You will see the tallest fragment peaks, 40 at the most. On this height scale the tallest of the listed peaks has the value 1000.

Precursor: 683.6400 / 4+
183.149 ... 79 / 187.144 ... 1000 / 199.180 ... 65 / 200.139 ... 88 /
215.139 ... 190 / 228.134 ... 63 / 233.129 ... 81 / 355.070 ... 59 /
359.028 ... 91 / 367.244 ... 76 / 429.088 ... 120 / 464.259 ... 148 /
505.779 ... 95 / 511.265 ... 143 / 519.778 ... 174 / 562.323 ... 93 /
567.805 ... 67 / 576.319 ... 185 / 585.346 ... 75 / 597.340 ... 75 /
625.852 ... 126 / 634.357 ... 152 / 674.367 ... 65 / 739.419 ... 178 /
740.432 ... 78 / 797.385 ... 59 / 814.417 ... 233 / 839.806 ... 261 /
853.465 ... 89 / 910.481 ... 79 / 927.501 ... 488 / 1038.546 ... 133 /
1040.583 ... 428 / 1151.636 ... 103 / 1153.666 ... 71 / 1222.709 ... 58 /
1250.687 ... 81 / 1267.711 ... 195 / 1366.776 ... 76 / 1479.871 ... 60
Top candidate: TIPLRFPQNGQLVNIILNDRPGQK (90%)
Modified residues: none | Molecular formula: C122H203N37O34 | Monoisotopic mass: 2730.5293 Da | Error: +0.6 ppm | Explained intensity: 68% | Organism: Chlorobaculum tepidum
Peaks accounted for:
187.144  a2
200.139  internal NI-28
215.139  b2
228.134  internal NI
367.244  internal PLR
585.346  y5
625.852  y11-17(2+)
634.357  y11(2+)
739.419  internal PLRFPQ
740.432  y13(2+)
797.385  y7-17
814.417  y7
839.806  y22(3+)
910.481  y8-17
927.501  y8
1040.583  y9
1153.666  y10
1250.687  y11-17
1267.711  y11
1366.776  y12
1479.871  y13

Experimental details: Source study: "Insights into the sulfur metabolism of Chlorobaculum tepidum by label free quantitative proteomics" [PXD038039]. Sample: Chlorobaculum tepidum TLS. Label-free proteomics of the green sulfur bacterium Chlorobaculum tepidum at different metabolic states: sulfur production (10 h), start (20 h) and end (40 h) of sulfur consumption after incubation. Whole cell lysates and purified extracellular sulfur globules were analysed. Conditions of this sample: material: whole cell lysate; time: 40 hours post incubation. Proteins were cut into peptides with trypsin. Fragmentation by HCD.